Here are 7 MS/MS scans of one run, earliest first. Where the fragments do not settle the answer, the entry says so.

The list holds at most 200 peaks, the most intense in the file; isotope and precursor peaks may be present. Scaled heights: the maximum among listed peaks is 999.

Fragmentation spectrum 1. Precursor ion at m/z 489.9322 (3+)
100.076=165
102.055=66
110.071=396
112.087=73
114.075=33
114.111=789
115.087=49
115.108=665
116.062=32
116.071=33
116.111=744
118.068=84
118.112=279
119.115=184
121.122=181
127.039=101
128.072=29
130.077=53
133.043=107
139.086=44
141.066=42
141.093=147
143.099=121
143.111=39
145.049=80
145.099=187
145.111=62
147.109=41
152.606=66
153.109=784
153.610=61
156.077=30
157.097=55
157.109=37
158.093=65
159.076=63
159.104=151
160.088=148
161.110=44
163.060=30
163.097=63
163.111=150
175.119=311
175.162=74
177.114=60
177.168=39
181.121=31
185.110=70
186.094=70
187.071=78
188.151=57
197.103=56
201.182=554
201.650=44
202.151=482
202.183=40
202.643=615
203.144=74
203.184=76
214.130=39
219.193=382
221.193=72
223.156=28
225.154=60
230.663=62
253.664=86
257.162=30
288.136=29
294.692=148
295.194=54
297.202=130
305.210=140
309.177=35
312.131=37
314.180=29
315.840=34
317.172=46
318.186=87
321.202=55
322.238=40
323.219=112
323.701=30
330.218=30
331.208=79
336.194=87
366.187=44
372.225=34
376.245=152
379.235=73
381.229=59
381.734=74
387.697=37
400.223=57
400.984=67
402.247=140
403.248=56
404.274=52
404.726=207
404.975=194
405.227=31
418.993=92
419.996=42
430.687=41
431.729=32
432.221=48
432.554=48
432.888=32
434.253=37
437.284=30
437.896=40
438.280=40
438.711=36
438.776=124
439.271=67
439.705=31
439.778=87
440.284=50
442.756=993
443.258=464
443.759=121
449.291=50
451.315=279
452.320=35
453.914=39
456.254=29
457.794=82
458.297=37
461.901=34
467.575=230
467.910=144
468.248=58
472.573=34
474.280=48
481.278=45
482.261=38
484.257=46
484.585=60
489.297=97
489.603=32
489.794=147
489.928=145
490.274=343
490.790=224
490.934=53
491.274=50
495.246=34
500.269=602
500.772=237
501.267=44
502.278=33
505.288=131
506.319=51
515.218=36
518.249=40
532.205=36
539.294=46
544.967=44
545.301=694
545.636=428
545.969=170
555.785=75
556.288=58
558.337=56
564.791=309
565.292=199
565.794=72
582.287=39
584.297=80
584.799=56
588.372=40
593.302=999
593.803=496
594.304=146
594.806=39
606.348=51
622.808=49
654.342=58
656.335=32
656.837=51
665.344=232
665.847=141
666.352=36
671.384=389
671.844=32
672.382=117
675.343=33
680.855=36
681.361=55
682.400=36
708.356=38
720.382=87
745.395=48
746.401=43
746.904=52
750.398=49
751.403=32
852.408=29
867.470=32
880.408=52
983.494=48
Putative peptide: (+304.21)-AETNC(+57.02)HK(+304.21) (0.70)
Marked peaks: {"102.055": "imm E", "110.071": "imm H", "114.111": "reporter ion", "115.108": "reporter ion", "116.111": "reporter ion", "118.112": "reporter ion", "119.115": "reporter ion", "121.122": "reporter ion", "133.043": "imm C(cam)", "294.692": "y2++", "295.194": "y2++ 13C", "305.210": "tag ion", "366.187": "y3-NH3++", "376.245": "b1", "431.729": "y4++", "451.315": "y1", "452.320": "y1 13C", "484.257": "p-NH3+++", "489.928": "p+++", "505.288": "b2", "588.372": "y2", "606.348": "b3", "720.382": "b4", "852.408": "a5", "880.408": "b5"}

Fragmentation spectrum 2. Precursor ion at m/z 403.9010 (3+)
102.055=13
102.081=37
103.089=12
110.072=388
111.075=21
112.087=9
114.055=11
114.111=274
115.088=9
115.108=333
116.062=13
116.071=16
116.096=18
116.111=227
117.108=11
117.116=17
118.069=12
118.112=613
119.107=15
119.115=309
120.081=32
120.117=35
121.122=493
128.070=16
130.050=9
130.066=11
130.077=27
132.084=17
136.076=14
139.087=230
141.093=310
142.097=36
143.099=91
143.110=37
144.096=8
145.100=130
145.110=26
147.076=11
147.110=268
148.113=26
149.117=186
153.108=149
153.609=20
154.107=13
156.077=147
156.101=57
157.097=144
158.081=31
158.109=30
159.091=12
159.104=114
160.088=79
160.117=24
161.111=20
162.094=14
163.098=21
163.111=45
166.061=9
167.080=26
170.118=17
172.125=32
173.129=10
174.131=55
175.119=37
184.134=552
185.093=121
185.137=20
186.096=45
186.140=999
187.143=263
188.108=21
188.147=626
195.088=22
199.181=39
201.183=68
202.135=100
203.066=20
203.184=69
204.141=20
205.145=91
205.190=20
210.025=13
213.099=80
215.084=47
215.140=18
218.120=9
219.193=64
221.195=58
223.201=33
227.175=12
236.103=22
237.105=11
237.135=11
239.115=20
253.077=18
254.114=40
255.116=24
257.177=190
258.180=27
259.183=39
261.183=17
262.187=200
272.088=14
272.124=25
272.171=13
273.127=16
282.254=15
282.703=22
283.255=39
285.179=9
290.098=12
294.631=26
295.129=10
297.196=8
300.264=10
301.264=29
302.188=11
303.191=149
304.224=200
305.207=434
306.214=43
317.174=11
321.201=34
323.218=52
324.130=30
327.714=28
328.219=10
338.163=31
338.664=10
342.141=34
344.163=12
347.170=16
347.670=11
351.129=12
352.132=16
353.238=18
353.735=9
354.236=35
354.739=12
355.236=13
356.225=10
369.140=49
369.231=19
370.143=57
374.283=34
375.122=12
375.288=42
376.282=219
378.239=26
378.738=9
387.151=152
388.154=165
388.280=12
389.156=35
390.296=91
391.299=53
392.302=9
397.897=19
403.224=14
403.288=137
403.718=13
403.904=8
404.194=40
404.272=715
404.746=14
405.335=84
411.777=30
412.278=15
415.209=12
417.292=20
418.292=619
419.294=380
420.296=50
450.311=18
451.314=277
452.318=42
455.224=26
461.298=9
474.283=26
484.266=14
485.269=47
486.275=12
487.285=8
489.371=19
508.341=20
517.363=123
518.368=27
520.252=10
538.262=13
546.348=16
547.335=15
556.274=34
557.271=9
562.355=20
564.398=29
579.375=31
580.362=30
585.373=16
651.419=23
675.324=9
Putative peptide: (+304.21)-LVHTLEGH (0.99)
Marked peaks: {"102.055": "imm E", "110.072": "imm H", "111.075": "imm H 13C", "114.111": "reporter ion", "115.108": "reporter ion", "116.111": "reporter ion", "117.108": "reporter ion", "117.116": "reporter ion", "118.112": "reporter ion", "119.107": "reporter ion", "119.115": "reporter ion", "120.117": "reporter ion", "121.122": "reporter ion", "156.077": "y1", "186.096": "y5+++", "195.088": "y2-H2O", "213.099": "y2", "324.130": "y3-H2O", "327.714": "b3++", "338.163": "y6-H2O++", "338.664": "y6-H2O++ 13C", "342.141": "y3", "347.170": "y6++", "347.670": "y6++ 13C", "369.231": "b4-H2O++", "378.239": "b4++", "378.738": "b4++ 13C", "390.296": "a1", "391.299": "a1 13C", "392.302": "a1 13C2", "397.897": "p-H2O+++", "403.904": "p+++", "418.292": "b1", "419.294": "b1 13C", "420.296": "b1 13C2", "455.224": "y4", "489.371": "a2", "517.363": "b2", "518.368": "b2 13C", "538.262": "y5-H2O", "556.274": "y5", "675.324": "y6-H2O"}

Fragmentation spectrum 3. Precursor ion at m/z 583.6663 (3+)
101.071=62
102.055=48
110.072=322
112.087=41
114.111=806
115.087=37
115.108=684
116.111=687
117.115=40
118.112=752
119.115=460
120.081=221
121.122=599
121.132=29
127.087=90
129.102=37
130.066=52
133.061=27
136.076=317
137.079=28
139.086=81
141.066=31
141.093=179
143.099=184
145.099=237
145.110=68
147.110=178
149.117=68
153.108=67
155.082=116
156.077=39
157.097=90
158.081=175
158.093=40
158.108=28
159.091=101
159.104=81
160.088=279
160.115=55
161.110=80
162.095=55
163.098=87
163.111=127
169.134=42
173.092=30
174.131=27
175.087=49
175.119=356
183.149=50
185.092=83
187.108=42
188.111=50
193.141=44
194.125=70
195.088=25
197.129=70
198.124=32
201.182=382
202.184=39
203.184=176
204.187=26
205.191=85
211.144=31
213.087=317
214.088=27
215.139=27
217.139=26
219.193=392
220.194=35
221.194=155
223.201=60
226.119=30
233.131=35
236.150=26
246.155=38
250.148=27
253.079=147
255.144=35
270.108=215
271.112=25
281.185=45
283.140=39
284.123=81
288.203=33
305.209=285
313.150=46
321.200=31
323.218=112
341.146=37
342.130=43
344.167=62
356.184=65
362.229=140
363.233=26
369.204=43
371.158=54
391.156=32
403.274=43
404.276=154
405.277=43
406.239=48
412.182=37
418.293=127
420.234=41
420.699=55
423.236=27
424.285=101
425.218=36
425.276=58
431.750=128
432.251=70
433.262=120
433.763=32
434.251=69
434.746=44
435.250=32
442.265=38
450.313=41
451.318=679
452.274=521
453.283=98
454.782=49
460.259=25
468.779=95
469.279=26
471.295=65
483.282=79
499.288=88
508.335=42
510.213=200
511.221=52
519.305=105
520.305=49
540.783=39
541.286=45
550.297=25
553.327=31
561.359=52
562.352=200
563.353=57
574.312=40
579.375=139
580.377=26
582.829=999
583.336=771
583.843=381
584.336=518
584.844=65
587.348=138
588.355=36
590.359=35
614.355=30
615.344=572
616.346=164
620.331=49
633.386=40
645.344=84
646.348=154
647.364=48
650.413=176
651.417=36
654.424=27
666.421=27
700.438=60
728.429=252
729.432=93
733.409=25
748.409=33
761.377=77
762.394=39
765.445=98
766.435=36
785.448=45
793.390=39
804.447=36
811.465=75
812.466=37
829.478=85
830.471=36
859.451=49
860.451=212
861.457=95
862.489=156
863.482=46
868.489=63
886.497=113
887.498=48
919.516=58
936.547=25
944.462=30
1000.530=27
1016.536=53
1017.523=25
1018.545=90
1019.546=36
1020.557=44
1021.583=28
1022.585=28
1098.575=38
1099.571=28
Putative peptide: (+304.21)-FYLTGPDAQK(+304.21) isolated at M+1 (0.99)
Marked peaks: {"101.071": "imm Q", "114.111": "reporter ion", "115.108": "reporter ion", "116.111": "reporter ion", "117.115": "reporter ion", "118.112": "reporter ion", "119.115": "reporter ion", "121.122": "reporter ion", "136.076": "imm Y", "137.079": "imm Y 13C", "270.108": "int(GPD)", "271.112": "int(GPD) 13C", "284.123": "int(PDA)", "341.146": "int(GPDA)", "371.158": "int(TGPD)", "412.182": "int(PDAQ)", "423.236": "y5-NH3++", "424.285": "a1", "431.750": "y5++", "432.251": "y5++ 13C", "451.318": "y1", "460.259": "y6++", "562.352": "y2-NH3", "563.353": "y2-NH3 13C", "579.375": "y2", "580.377": "y2 13C", "583.336": "p+++", "587.348": "a2", "588.355": "a2 13C", "615.344": "b2", "616.346": "b2 13C", "633.386": "y3-NH3", "650.413": "y3", "651.417": "y3 13C", "700.438": "a3", "728.429": "b3", "729.432": "b3 13C", "748.409": "y4-NH3", "765.445": "y4", "811.465": "b4-H2O", "812.466": "b4-H2O 13C", "829.478": "b4", "862.489": "y5", "868.489": "b5-H2O", "886.497": "b5", "887.498": "b5 13C", "919.516": "y6", "1020.557": "y7", "1098.575": "b7", "1099.571": "b7 13C"}

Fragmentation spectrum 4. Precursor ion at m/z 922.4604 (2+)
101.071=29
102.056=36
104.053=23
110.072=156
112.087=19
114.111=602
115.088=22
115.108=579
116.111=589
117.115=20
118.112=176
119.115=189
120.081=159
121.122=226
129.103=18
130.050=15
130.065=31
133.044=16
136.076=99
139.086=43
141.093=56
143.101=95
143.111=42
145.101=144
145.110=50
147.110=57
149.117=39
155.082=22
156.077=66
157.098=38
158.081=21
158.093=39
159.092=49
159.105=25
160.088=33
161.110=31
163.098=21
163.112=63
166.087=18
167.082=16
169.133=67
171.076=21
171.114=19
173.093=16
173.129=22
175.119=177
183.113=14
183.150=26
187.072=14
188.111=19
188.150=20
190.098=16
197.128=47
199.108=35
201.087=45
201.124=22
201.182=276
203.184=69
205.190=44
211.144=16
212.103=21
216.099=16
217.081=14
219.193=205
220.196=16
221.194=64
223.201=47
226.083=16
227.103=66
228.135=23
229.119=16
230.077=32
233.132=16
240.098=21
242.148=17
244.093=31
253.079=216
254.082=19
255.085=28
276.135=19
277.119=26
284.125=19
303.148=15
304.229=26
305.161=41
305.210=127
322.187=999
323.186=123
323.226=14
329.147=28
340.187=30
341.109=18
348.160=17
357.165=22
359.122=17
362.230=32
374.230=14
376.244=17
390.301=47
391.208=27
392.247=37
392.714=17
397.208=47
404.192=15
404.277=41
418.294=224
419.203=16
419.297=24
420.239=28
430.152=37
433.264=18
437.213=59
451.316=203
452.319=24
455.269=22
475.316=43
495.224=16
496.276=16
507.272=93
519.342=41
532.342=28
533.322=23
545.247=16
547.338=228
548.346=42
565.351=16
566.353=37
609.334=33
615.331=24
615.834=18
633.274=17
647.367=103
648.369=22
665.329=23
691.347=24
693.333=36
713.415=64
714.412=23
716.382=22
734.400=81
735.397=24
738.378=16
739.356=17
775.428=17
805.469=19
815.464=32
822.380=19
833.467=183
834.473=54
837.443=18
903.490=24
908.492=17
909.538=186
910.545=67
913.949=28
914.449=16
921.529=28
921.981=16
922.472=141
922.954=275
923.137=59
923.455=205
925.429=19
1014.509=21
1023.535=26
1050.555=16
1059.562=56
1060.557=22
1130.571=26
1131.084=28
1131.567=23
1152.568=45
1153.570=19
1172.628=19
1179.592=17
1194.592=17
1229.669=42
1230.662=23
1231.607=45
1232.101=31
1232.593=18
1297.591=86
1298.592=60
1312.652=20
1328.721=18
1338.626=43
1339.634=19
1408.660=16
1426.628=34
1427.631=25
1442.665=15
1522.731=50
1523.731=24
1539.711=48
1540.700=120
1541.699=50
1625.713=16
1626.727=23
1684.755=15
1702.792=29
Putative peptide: (+304.21)-LEPMQFEVEN(+0.98)FR (0.99)
Marked peaks: {"101.071": "imm Q", "102.056": "imm E", "104.053": "imm M", "112.087": "imm R-NH3", "114.111": "reporter ion", "115.108": "reporter ion", "116.111": "reporter ion", "117.115": "reporter ion", "118.112": "reporter ion", "119.115": "reporter ion", "121.122": "reporter ion", "158.093": "y1-NH3", "175.119": "y1", "305.161": "y2-NH3", "305.210": "tag ion", "322.187": "y2", "390.301": "a1", "418.294": "b1", "419.203": "y3-H2O", "419.297": "b1 13C", "437.213": "y3", "519.342": "a2", "547.338": "b2", "548.346": "b2 13C", "665.329": "y5", "775.428": "b4", "903.490": "b5", "913.949": "p-NH3++", "914.449": "p-NH3++ 13C", "1050.555": "b6", "1179.592": "b7", "1297.591": "y10", "1298.592": "y10 13C", "1426.628": "y11", "1427.631": "y11 13C", "1522.731": "b10", "1523.731": "b10 13C"}

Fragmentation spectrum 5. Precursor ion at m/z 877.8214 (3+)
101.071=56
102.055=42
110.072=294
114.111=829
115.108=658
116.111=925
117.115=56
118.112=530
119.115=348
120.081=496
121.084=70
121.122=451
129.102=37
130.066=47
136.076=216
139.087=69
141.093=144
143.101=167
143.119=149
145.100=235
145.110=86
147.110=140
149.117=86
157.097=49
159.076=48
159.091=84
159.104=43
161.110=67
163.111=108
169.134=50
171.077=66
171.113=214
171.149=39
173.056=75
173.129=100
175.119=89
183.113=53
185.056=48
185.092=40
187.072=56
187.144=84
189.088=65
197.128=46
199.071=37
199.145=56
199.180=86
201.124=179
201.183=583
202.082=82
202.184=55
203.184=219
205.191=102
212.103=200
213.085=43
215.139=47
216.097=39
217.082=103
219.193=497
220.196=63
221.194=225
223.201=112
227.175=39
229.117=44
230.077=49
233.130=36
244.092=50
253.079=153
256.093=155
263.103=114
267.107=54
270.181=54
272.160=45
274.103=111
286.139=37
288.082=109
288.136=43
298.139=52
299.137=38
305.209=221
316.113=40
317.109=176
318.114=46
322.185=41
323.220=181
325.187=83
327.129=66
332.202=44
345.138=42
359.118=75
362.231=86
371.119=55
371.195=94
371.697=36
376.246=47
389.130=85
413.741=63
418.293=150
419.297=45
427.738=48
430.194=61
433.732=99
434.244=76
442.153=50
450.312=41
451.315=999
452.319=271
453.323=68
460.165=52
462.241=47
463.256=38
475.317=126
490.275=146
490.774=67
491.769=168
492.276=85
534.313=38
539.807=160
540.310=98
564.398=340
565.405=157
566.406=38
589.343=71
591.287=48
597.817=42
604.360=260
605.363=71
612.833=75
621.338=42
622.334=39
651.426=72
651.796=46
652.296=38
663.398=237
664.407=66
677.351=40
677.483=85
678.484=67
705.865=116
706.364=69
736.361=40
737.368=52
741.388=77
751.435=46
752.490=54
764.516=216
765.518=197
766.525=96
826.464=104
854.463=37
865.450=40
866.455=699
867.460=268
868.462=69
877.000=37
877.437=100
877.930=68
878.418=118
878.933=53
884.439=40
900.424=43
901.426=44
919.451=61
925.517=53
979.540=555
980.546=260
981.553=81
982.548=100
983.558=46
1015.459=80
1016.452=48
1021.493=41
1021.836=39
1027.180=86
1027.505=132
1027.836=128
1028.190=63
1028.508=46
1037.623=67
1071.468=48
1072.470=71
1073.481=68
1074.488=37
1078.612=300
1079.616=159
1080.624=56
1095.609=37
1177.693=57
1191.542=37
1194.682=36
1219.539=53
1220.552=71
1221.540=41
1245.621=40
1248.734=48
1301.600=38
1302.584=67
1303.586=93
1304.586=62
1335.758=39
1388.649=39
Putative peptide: (+304.21)-AHNNIAGIEEGALGDLTSLK(+304.21) (0.99)
Marked peaks: {"102.055": "imm E", "110.072": "imm H", "114.111": "reporter ion", "115.108": "reporter ion", "116.111": "reporter ion", "117.115": "reporter ion", "118.112": "reporter ion", "119.115": "reporter ion", "121.122": "reporter ion", "286.139": "int(LGD)", "305.209": "tag ion", "316.113": "int(EEG)", "371.195": "b4++", "371.697": "b4++ 13C", "376.246": "b1", "427.738": "b5++", "451.315": "y1", "452.319": "y1 13C", "453.323": "y1 13C2", "463.256": "b6++", "491.769": "b7++", "539.807": "b8-NH3++", "540.310": "b8-NH3++ 13C", "564.398": "y2", "565.405": "y2 13C", "566.406": "y2 13C2", "612.833": "b9++", "651.426": "y3", "677.351": "b10++", "705.865": "b11++", "706.364": "b11++ 13C", "741.388": "b4", "752.490": "y4", "854.463": "b5", "925.517": "b6", "982.548": "b7", "983.558": "b7 13C", "1037.623": "y7", "1078.612": "b8-NH3", "1079.616": "b8-NH3 13C", "1080.624": "b8-NH3 13C2", "1095.609": "b8"}

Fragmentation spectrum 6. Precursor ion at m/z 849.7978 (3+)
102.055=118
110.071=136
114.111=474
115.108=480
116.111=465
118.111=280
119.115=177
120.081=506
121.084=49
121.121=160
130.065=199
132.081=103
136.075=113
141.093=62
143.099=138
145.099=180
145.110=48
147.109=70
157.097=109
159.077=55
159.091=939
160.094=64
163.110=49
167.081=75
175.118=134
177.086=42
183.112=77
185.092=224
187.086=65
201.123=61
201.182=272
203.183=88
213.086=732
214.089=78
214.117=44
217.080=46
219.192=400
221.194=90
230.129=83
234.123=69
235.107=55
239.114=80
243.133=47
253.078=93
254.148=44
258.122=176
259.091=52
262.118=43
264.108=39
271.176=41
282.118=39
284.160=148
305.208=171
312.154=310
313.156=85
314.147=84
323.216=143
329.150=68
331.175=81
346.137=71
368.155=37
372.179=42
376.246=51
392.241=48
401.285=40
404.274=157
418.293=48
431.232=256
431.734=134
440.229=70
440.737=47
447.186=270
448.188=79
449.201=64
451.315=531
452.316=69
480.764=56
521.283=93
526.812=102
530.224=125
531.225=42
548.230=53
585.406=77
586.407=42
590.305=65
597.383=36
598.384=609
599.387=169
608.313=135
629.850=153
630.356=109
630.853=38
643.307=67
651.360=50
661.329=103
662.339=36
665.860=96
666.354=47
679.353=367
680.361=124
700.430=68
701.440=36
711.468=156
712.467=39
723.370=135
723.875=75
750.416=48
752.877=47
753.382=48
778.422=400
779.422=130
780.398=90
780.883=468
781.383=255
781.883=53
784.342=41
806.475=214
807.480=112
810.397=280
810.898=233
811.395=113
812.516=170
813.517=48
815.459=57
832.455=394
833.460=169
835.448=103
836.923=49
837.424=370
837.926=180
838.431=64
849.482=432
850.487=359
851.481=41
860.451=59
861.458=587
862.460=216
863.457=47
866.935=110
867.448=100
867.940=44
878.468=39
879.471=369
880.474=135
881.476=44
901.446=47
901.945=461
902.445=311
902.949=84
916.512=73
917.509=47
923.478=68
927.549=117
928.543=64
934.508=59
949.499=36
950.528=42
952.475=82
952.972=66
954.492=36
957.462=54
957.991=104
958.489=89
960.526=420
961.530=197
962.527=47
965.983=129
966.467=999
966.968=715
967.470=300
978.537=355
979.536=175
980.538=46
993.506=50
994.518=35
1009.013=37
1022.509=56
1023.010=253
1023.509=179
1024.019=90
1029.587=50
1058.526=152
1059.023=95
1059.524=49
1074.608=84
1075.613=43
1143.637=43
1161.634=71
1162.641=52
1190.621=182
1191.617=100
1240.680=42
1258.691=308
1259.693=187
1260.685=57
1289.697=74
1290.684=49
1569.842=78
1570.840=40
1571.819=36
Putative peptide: (+304.21)-SESAVTVPDVPSFDTLFK(+304.21) (0.99)
Marked peaks: {"102.055": "imm E", "114.111": "reporter ion", "115.108": "reporter ion", "116.111": "reporter ion", "118.111": "reporter ion", "119.115": "reporter ion", "121.121": "reporter ion", "284.160": "int(VPS)", "312.154": "int(VPD)", "313.156": "int(VPD) 13C", "392.241": "b1", "447.186": "int(PSFD)", "448.188": "int(PSFD) 13C", "451.315": "y1", "452.316": "y1 13C", "521.283": "b2", "548.230": "int(PSFDT)", "590.305": "b3-H2O", "598.384": "y2", "599.387": "y2 13C", "608.313": "b3", "629.850": "y8++", "630.356": "y8++ 13C", "630.853": "y8++ 13C2", "643.307": "int(PDVPSF)", "651.360": "a4", "679.353": "b4", "680.361": "b4 13C", "711.468": "y3", "712.467": "y3 13C", "778.422": "b5", "779.422": "b5 13C", "812.516": "y4", "813.517": "y4 13C", "861.458": "b6-H2O", "862.460": "b6-H2O 13C", "863.457": "b6-H2O 13C2", "879.471": "b6", "880.474": "b6 13C", "881.476": "b6 13C2", "927.549": "y5", "960.526": "b7-H2O", "961.530": "b7-H2O 13C", "962.527": "b7-H2O 13C2", "978.537": "b7", "979.536": "b7 13C", "980.538": "b7 13C2", "1074.608": "y6", "1075.613": "y6 13C", "1143.637": "y7-H2O", "1161.634": "y7", "1162.641": "y7 13C", "1190.621": "b9", "1191.617": "b9 13C", "1240.680": "y8-H2O", "1258.691": "y8", "1259.693": "y8 13C", "1569.842": "y11", "1570.840": "y11 13C"}

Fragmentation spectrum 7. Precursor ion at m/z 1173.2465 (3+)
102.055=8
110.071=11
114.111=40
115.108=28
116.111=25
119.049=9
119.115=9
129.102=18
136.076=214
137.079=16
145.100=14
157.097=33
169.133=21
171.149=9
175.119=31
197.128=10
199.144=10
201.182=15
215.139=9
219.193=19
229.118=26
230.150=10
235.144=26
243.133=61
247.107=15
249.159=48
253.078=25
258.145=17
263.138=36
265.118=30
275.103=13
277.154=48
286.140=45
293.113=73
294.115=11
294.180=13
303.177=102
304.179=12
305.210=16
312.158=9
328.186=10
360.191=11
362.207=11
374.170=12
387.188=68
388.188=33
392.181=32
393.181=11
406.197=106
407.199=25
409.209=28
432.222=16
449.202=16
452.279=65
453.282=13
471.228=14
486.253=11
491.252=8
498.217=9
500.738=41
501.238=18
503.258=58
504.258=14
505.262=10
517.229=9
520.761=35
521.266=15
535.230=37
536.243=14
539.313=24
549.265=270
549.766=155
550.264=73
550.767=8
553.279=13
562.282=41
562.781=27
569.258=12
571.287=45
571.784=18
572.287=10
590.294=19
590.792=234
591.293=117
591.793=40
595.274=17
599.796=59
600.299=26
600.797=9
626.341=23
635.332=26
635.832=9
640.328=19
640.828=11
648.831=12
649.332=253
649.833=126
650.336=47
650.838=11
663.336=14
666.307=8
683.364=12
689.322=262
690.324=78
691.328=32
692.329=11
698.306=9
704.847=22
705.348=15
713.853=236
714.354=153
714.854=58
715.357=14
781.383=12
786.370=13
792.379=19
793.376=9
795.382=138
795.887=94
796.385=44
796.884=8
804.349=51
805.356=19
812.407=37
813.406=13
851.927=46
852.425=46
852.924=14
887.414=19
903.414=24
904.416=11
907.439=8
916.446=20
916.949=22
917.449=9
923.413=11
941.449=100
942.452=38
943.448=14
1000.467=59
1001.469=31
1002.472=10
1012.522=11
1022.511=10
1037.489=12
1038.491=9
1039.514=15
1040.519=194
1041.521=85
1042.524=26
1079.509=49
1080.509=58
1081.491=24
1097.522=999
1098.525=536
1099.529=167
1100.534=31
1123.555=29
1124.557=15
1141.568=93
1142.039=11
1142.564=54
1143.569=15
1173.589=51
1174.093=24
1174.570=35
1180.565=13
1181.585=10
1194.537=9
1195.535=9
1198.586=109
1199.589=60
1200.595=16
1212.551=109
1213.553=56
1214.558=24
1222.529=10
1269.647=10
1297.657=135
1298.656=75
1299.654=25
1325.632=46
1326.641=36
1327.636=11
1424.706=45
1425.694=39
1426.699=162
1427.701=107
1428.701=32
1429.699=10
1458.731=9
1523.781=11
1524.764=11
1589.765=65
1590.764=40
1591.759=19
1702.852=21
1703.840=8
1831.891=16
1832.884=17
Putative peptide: (+304.21)-FSVDADVTGVEYIEYVVIDPPVDGEAEQR isolated at M+2 (0.60); (+304.21)-FSVDADTVGVEYIEYVVIDPPVDGEAEQR isolated at M+2 (0.35)
Marked peaks (first sequence): {"102.055": "imm E", "114.111": "reporter ion", "115.108": "reporter ion", "116.111": "reporter ion", "119.115": "reporter ion", "129.102": "int(GV-CO)", "136.076": "imm Y", "137.079": "imm Y 13C", "157.097": "int(GV)", "169.133": "int(PV-CO)", "171.149": "int(VV-CO)", "175.119": "y1", "197.128": "int(PV)", "199.144": "int(VV)", "215.139": "int(IE-CO)", "229.118": "int(VE)", "235.144": "int(YV-CO)", "243.133": "int(IE)", "249.159": "int(YI-CO)", "258.145": "int(VTG)", "263.138": "int(YV)", "265.118": "int(EY-CO)", "275.103": "int(EY-H2O)", "277.154": "int(YI)", "286.140": "int(VDA)", "293.113": "int(EY)", "294.115": "int(EY) 13C", "294.180": "int(PPV)", "303.177": "y2", "304.179": "y2 13C", "305.210": "tag ion", "312.158": "int(PVD)", "328.186": "int(VID)", "362.207": "int(YVV)", "374.170": "int(VEY-H2O)", "387.188": "int(ADVT)", "388.188": "int(EYI-H2O)", "392.181": "int(VEY)", "393.181": "int(VEY) 13C", "406.197": "int(EYI)", "407.199": "int(EYI) 13C", "409.209": "int(DPPV)", "432.222": "y3", "449.202": "int(GVEY)", "452.279": "b1", "453.282": "b1 13C", "491.252": "int(EYVV)", "498.217": "int(PVDGE)", "500.738": "y9++", "501.238": "y9++ 13C", "503.258": "y4", "504.258": "y4 13C", "505.262": "int(VEYI)", "539.313": "b2", "549.265": "y10++", "549.766": "y10++ 13C", "550.264": "y10++ 13C2", "550.767": "y10++ 13C3", "569.258": "int(YIEY)", "595.274": "int(PPVDGE)", "689.322": "y6", "690.324": "y6 13C", "691.328": "y6 13C2", "692.329": "y6 13C3", "804.349": "y7", "805.356": "y7 13C", "903.414": "y8", "904.416": "y8 13C", "1000.467": "y9", "1001.469": "y9 13C", "1002.472": "y9 13C2", "1079.509": "y10-H2O", "1080.509": "y10-H2O 13C", "1097.522": "y10", "1098.525": "y10 13C", "1099.529": "y10 13C2", "1100.534": "y10 13C3", "1180.565": "y21-NH3++", "1194.537": "y11-H2O", "1195.535": "y11-H2O 13C", "1212.551": "y11", "1213.553": "y11 13C", "1214.558": "y11 13C2", "1325.632": "y12", "1326.641": "y12 13C", "1327.636": "y12 13C2", "1523.781": "y14"}

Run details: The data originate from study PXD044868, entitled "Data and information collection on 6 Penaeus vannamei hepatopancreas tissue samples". The analysed material came from Penaeus vannamei. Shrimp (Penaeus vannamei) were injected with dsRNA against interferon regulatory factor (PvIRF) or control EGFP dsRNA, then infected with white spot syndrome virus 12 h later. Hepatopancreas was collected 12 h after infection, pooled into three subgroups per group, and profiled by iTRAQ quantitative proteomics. Sample details: material: hepatopancreas; treatment: white spot syndrome virus infection; time: 12 h post infection. The sample was digested using trypsin. For these measurements the instrument was Q Exactive HF.